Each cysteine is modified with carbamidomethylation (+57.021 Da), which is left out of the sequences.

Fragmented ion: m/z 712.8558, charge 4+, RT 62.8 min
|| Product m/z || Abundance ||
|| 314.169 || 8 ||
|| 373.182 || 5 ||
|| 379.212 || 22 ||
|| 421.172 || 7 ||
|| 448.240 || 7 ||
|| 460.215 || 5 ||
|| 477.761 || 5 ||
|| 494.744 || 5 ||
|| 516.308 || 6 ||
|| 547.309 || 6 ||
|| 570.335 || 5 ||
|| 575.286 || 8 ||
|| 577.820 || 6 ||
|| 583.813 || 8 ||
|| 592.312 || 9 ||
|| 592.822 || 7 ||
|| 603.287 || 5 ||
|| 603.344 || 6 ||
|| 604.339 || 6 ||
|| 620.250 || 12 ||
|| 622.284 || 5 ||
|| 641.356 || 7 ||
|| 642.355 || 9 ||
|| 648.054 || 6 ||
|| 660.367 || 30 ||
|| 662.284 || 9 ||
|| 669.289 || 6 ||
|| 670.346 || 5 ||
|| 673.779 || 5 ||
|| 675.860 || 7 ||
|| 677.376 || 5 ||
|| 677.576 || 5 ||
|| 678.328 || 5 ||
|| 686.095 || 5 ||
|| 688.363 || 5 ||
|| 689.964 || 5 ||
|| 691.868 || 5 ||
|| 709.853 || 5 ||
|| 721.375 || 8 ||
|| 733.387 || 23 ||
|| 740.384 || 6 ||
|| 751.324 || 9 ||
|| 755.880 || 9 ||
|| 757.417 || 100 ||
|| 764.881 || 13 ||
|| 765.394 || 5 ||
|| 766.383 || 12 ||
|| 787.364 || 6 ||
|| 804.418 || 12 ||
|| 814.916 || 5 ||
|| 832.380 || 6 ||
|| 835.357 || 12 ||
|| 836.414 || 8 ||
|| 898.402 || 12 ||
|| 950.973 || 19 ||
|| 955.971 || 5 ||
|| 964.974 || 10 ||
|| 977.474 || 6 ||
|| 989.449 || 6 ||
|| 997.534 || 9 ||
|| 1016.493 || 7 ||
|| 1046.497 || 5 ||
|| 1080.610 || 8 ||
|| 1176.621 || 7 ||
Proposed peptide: TQPLQHHNLLVCSVN[Ammonia-loss]GFYPGSIEVR, outside chance
Neutral mass: 2847.394 Da
Ion assignments: y4 516.308, y5 603.344, y6 660.367, y7 757.417, y7(2+) 379.212, b11(2+) 641.356, b12(2+) 721.375, b13(2+) 764.881, b17(2+) 964.974, b18(2+) 1046.497, y6-H2O 642.355, y7-NH3 740.384, b13-H2O(2+) 755.880, b17-H2O(2+) 955.971

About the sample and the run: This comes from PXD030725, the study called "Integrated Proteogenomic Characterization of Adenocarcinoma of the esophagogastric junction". Organism(s): Homo sapiens. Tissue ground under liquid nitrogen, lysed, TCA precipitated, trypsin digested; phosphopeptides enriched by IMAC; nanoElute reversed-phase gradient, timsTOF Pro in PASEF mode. Sample details: material: esophagogastric junction tissue. Protease for the digest: trypsin.